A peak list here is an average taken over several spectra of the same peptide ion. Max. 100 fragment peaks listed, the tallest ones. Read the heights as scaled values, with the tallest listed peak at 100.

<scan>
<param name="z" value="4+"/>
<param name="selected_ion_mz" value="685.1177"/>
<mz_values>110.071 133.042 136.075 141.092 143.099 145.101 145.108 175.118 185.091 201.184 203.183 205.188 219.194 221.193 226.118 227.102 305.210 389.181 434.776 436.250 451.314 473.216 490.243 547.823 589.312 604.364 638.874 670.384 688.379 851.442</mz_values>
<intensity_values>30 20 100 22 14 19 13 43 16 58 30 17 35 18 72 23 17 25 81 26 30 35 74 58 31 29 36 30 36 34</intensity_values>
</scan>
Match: [iTRAQ8plex]-MK[iTRAQ8plex]PELC[Carbamidomethyl]FFPQYVVPSMR [very strong]
PTMs: an iTRAQ 8-plex tag on the N-terminus, an iTRAQ 8-plex tag on K2 and carbamidomethylation on C6; Bond coverage: 9 of 16; From protein: Pectin acetylesterase 7 (PAE7, Q940J8); Location: 240-256; Protein's organism: Arabidopsis thaliana
Ion assignments:
* 175.118 = y1
* 490.243 = y4
* 589.312 = y5
* 688.379 = y6
* 851.442 = y7
* 436.250 = b1
* 434.776 = b2^2+
* 547.823 = b4^2+
* 604.364 = b5^2+
* 473.216 = y4-17
* 185.091 = int PS
* 226.118 = int PQ
* 227.102 = int PE
* 389.181 = int PQY
* 133.042 = immonium C(cam)
* 136.075 = immonium Y
* 305.210 = cleaved tag

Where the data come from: In terms of species, the sample is from Arabidopsis thaliana. Fragmentation method: HCD.